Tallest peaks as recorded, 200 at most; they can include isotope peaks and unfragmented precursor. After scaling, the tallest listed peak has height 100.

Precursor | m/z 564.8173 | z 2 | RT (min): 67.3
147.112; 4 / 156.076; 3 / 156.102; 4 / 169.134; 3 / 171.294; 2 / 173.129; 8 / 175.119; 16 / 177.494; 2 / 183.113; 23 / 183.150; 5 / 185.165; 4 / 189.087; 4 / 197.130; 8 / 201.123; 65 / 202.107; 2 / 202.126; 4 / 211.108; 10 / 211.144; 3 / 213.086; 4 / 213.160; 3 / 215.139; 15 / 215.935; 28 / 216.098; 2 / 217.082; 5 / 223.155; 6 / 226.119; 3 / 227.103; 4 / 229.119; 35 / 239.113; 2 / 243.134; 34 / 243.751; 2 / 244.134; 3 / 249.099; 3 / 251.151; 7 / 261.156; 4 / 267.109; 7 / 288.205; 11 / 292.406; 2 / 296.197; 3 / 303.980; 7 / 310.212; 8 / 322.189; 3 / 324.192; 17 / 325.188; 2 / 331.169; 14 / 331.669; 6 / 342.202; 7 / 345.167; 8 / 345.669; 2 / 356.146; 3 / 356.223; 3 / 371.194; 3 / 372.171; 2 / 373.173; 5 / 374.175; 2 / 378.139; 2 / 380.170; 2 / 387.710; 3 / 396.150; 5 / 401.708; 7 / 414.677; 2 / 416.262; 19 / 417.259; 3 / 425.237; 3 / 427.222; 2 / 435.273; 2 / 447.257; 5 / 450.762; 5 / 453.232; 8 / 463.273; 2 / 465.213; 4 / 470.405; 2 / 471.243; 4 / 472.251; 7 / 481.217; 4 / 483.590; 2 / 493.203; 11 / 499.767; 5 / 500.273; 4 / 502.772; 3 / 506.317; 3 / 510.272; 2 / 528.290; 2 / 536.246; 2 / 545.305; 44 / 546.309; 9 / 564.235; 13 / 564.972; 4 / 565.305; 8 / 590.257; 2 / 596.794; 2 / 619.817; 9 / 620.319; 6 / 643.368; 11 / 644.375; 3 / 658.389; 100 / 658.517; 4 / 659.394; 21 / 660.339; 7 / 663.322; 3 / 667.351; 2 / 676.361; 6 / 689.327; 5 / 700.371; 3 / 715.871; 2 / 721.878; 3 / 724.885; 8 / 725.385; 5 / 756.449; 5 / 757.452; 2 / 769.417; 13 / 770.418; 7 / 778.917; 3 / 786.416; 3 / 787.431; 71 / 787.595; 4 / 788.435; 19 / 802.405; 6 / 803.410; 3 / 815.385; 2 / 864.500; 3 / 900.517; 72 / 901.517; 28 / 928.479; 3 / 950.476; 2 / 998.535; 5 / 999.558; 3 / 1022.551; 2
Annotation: 175.119: y1, 288.205: y2, 416.262: y3, 545.305: y4, 658.389: y5, 787.431: y6, 900.517: y7, 450.762: y7 2+, 229.119: b2, 342.202: b3, 471.243: b4, 769.417: y6-H2O, 211.108: b2-H2O, 324.192: b3-H2O, 453.232: b4-H2O, 201.123: a2, 185.165: VL-CO internal, 213.160: VL internal, 215.139: LE-CO internal, 243.134: LE internal, 371.194: LEQ internal, 202.126: a2 iso1, 546.309: y4 iso1, 659.394: y5 iso1, 770.418: y6-H2O iso1, 788.435: y6 iso1, 901.517: y7 iso1
What it could be: {"EVLELEQLR": "very strong, 99%"}
Modifications: none
Calculated mass: 1127.6186 Da
Mass error: +1.2 ppm
Share of listed intensity explained: 58%
Bond coverage: 7 of 8
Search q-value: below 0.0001
Precursor neutral mass: 1127.620 Da
Residues the ladder does not order: E1-V2
Further peaks fit a co-eluting peptide: NQHTLSQPLTDEHLHALFR [z=4] - 322.189: y2, 380.170: b3, 435.273: y3, 481.217: b4, 643.368: y5, 756.449: y6, 1022.551: y8

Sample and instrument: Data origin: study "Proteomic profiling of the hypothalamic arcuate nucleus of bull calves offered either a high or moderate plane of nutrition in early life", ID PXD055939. Origin (species): Bos taurus. Conditions of this sample: material: hypothalamic arcuate nucleus. Digestion: trypsin. Run on Q Exactive HF, fragmented with HCD.